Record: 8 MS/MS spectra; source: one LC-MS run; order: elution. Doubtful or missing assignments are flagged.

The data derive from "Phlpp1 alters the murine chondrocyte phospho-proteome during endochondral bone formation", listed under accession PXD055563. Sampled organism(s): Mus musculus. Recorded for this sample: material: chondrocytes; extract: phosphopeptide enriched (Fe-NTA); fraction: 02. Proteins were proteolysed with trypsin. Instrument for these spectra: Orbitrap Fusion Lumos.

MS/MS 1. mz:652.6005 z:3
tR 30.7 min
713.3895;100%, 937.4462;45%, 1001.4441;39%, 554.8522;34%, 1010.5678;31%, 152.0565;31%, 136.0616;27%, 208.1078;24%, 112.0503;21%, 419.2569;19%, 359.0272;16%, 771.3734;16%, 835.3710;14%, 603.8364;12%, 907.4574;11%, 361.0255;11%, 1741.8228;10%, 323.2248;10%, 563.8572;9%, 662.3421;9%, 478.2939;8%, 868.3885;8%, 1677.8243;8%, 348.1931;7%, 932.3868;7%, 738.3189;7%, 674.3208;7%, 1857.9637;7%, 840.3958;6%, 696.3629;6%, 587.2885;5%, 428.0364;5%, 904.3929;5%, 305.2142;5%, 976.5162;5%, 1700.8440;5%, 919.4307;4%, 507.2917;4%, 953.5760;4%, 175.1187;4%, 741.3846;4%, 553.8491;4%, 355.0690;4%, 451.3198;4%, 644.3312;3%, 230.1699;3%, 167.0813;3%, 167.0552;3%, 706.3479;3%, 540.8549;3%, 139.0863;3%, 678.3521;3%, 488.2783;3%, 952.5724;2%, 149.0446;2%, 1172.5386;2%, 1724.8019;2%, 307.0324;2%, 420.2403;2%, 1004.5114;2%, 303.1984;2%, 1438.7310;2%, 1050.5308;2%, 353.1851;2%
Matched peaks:
1001.4441 y9-H3PO4
419.2569 b1
771.3734 y7-CH4SO
835.3710 y7
662.3421 b4-H3PO4
478.2939 a2
738.3189 y6
674.3208 y6-CH4SO
587.2885 y5-CH4SO
904.3929 y8-H3PO4
305.2142 tag ion
175.1187 y1
488.2783 b2-H2O
Proposed sequence: (+304.21)-NSSS(+79.97)PPS(+79.97)PSSM(+15.99)NQR (0.55); (+304.21)-NSS(+79.97)SPPS(+79.97)PSSM(+15.99)NQR (0.20); (+304.21)-NS(+79.97)SSPPS(+79.97)PSSM(+15.99)NQR (0.20)

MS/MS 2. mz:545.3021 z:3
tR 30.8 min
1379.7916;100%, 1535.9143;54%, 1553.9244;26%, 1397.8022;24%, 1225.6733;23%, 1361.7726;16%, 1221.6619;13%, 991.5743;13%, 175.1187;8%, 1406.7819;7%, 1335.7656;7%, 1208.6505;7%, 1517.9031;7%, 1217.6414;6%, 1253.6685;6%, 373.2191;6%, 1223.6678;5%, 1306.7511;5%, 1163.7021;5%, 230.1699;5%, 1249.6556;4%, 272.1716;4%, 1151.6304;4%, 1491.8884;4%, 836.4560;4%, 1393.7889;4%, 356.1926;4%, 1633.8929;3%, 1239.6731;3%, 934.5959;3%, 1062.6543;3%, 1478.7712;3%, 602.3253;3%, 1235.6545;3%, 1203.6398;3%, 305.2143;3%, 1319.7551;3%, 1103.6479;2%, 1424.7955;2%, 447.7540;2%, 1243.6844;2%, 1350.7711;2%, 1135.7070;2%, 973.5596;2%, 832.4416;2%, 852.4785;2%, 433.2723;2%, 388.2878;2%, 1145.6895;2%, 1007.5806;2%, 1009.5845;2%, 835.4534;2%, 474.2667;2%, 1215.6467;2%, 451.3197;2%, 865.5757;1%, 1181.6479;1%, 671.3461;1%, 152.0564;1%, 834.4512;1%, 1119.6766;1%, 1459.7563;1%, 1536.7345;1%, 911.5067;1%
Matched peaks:
175.1187 y1
373.2191 y3
1163.7021 b5-H3PO4
356.1926 y3-NH3
1633.8929 precursor
934.5959 b3-H3PO4
1062.6543 b4-H3PO4
602.3253 y5
305.2143 tag ion
1103.6479 y7-H3PO4
433.2723 b1
474.2667 y4
865.5757 b2
671.3461 y6-H3PO4
Proposed sequence: (+304.21)-QK(+304.21)S(+79.97)QTPTR (0.90)

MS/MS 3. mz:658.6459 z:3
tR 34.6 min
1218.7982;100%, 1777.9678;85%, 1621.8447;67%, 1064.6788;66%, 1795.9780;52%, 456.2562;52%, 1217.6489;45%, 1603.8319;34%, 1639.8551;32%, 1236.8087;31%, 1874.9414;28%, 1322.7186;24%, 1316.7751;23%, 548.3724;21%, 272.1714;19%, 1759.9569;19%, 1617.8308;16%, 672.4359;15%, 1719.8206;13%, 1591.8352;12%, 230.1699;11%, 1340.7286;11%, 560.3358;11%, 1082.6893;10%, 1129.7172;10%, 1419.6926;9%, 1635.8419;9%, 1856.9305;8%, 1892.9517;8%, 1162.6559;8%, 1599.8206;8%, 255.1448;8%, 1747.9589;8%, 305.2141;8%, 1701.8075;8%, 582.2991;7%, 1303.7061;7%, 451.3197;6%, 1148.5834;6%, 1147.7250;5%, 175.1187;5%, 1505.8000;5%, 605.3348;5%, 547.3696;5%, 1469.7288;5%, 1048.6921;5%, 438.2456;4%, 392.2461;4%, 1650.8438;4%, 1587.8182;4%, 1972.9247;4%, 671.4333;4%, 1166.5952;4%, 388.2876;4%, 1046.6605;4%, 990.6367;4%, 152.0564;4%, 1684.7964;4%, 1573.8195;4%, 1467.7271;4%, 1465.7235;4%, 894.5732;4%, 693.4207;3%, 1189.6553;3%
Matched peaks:
456.2562 y4
272.1714 y2
255.1448 y2-NH3
305.2141 tag ion
1701.8075 b11-H3PO4
582.2991 y6-H3PO4
1148.5834 b5-NH3
175.1187 y1
438.2456 y4-H2O
392.2461 b1
Proposed sequence: (+304.21)-SS(+79.97)SK(+304.21)SEGS(+79.97)PSPR (0.35); (+304.21)-SSSK(+304.21)S(+79.97)EGS(+79.97)PSPR (0.30); (+304.21)-SSS(+79.97)K(+304.21)SEGS(+79.97)PSPR (0.15)

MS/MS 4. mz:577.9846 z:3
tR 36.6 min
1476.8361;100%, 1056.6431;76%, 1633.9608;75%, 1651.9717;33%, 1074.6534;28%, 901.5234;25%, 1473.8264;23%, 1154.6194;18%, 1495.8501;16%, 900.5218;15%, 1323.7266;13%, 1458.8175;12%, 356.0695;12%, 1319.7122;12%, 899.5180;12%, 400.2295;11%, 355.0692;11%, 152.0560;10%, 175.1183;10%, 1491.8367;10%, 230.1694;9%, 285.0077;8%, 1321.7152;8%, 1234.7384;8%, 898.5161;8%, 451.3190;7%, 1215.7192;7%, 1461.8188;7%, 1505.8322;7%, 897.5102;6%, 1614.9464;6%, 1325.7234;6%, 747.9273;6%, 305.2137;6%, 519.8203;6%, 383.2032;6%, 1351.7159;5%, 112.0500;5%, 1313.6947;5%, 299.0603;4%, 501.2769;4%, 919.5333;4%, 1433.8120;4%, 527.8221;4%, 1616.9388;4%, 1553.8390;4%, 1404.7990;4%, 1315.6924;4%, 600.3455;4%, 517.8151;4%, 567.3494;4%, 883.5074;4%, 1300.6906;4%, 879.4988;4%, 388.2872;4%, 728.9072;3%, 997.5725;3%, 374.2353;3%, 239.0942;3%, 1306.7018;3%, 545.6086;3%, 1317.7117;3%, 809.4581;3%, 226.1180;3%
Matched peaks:
400.2295 y3
175.1183 y1
1234.7384 b6-H3PO4
1215.7192 y8-H3PO4
305.2137 tag ion
383.2032 y3-NH3
1313.6947 y8
501.2769 y4
1315.6924 b6-NH3
600.3455 y5
517.8151 b4-H3PO4++
567.3494 b5-H3PO4++
Proposed sequence: (+304.21)-NNK(+304.21)S(+79.97)VTPQR (0.90)

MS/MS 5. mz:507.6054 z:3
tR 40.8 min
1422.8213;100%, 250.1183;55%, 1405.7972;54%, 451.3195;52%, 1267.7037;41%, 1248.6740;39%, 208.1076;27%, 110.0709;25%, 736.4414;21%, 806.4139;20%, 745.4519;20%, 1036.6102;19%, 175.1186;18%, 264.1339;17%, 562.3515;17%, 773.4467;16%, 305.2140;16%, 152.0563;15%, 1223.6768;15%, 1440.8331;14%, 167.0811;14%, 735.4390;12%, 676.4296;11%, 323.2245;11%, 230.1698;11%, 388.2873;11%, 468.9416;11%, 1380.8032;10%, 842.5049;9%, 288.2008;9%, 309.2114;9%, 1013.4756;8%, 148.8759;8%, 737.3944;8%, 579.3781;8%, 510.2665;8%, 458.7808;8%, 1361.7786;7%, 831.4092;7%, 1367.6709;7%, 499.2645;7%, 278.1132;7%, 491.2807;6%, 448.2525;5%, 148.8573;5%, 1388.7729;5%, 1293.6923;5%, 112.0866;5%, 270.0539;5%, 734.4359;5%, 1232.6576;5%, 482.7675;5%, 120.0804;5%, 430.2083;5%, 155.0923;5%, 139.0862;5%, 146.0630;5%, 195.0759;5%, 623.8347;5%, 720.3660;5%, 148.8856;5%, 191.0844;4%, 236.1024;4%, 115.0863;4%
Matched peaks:
806.4139 y7-H3PO4
175.1186 y1
305.2140 tag ion
309.2114 b2++
737.3944 y6
510.2665 y4
112.0866 immonium R-NH3
120.0804 immonium F
720.3660 y6-NH3
Proposed sequence: (+304.21)-RRS(+79.97)NLFTSR (0.45); (+304.21)-RRS(+79.97)NIFTSR (0.45)

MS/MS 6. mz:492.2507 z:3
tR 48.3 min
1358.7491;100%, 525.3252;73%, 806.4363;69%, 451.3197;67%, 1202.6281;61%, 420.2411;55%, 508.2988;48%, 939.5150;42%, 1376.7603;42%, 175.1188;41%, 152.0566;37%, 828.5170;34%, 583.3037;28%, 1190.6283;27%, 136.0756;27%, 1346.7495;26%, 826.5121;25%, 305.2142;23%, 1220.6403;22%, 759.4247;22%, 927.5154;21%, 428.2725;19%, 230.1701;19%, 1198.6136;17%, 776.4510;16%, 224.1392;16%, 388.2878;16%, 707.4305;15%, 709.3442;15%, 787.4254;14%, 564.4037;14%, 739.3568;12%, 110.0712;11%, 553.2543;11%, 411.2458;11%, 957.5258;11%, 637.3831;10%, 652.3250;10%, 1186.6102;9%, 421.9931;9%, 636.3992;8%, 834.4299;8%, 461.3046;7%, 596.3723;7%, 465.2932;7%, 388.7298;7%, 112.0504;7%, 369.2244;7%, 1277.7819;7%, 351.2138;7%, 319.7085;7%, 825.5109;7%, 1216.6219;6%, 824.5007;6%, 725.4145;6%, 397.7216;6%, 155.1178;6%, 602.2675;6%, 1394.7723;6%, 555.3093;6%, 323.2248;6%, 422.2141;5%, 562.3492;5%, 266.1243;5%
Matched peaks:
525.3252 y4
420.2411 b1
508.2988 y4-NH3
175.1188 y1
583.3037 b2
136.0756 immonium Y
305.2142 tag ion
428.2725 y3
707.4305 y6-H3PO4
739.3568 b4-H3PO4
411.2458 y3-NH3
957.5258 y8-H3PO4
652.3250 b3-H2O
351.2138 int PPR
319.7085 y5++
555.3093 a2
Proposed sequence: (+304.21)-DYSS(+79.97)LPPRR (0.65); (+304.21)-DYS(+79.97)SLPPRR (0.35)

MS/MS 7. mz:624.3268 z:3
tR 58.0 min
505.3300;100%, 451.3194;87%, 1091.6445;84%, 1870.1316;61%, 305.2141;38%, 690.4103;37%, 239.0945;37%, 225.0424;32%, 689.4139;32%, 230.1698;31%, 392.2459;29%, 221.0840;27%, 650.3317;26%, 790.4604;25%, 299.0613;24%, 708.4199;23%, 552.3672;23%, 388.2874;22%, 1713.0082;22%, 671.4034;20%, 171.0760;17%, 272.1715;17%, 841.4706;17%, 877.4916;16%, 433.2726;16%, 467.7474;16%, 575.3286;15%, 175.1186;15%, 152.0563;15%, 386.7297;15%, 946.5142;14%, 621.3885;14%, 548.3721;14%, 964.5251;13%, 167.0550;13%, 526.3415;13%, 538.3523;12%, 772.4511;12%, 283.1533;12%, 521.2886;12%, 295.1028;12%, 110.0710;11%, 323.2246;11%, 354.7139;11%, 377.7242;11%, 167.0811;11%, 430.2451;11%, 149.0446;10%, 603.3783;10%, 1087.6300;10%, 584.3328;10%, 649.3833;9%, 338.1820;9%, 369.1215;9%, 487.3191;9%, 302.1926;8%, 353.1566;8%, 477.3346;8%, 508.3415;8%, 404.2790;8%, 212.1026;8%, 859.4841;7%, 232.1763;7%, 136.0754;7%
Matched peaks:
505.3300 b2
451.3194 y1
305.2141 tag ion
689.4139 b4
392.2459 b1
790.4604 b5
708.4199 y4-H3PO4
552.3672 y2
671.4034 b4-H2O
877.4916 b6
946.5142 b7-H2O
621.3885 y3-H3PO4
964.5251 b7
772.4511 b5-H2O
354.7139 y4-H3PO4++
487.3191 b2-H2O
477.3346 a2
859.4841 b6-H2O
Proposed sequence: (+304.21)-SLPSTSSTSS(+79.97)TK(+304.21) (0.85); (+304.21)-SLPSTSSTS(+79.97)STK(+304.21) (0.15)

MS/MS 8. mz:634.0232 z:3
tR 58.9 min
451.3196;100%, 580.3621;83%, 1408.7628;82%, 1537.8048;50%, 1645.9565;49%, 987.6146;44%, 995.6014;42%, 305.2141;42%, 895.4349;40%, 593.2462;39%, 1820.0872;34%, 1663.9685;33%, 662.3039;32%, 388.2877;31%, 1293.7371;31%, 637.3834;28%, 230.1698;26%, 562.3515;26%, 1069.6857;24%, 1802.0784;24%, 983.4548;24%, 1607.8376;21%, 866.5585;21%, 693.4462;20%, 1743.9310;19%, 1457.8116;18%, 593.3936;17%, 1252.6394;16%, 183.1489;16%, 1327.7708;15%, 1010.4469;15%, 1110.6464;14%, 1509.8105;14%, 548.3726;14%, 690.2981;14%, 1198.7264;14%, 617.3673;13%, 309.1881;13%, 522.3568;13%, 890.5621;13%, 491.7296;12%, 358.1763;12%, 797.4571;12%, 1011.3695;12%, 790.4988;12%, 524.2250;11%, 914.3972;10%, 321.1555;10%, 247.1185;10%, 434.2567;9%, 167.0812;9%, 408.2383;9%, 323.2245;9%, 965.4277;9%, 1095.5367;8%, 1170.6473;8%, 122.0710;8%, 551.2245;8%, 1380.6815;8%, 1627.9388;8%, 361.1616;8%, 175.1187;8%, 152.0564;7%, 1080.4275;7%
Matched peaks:
451.3196 y1
987.6146 y7
305.2141 tag ion
895.4349 b5-H2O
593.3936 y3
617.3673 b3-H3PO4
309.1881 b3-H3PO4++
522.3568 y2
890.5621 y6
358.1763 b3++
408.2383 b5-H3PO4++
Proposed sequence: (+304.21)-SRS(+79.97)PTPPSIAAK(+304.21) (0.85); (+304.21)-S(+79.97)RSPTPPSIAAK(+304.21) (0.10)